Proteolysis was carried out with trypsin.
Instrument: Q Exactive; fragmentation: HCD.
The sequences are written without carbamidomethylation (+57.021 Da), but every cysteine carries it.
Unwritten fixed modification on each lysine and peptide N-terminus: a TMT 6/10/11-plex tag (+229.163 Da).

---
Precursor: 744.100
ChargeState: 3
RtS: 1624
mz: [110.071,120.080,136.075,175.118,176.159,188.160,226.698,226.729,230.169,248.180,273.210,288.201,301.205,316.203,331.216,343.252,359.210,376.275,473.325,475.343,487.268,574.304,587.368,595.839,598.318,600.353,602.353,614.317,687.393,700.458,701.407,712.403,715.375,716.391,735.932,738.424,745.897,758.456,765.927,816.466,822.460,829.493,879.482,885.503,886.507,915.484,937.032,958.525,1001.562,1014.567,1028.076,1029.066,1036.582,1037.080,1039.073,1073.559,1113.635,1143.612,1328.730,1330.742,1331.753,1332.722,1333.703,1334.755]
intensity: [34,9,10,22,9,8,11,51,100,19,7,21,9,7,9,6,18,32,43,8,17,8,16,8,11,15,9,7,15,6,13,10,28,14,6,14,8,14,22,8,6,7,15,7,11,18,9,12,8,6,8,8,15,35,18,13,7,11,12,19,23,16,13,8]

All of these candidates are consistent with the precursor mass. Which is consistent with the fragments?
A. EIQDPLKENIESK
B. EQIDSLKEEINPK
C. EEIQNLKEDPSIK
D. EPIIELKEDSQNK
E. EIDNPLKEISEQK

Answer: B, EQIDSLKEEINPK. The b and y ions that match come to 5 for A, 15 for B, 2 for C, 2 for D and 3 for E.

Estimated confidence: high
Peak annotations:
230.17 whole tag
331.22 a1
359.21 b1
376.28 y1
473.33 y2
487.27 b2
587.37 y3
600.35 b3
687.39 a4
700.46 y4
715.38 b4
738.42 parent-17^3
758.46 y9^2
765.93 b9^2
822.46 b10^2
829.49 y5
879.48 b11^2
915.48 b6
958.53 y6